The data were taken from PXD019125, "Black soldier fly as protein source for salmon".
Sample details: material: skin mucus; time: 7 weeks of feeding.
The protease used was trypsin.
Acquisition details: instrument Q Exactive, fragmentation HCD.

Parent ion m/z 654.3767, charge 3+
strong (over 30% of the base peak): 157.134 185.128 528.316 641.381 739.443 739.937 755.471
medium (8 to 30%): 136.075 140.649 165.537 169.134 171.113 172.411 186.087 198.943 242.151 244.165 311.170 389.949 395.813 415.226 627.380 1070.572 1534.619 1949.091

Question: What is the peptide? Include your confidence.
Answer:
1. ALGQNPVNAEVLKVLGNPK (prob. 0.99)

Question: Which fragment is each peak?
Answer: {"244.165": "y2", "415.226": "y4", "528.316": "y5", "627.380": "y6", "755.471": "y7", "641.381": "y12^2", "739.443": "y14^2", "185.128": "b2", "242.151": "b3", "157.134": "a2", "171.113": "int. LG", "186.087": "int. GQ", "311.170": "int. NPV"}

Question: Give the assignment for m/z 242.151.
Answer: That's b3 at m/z 242.151, in other words the first 3 residues (ALG), charge 1+.

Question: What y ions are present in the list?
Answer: y2, y4, y5, y6, y7, y12 and y14.

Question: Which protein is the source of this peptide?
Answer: Myosin light polypeptide 6 isoform X1 (LOC106567035, A0A1S3LK21), residues 101 to 119 (not unique: other genes encoding it, 1).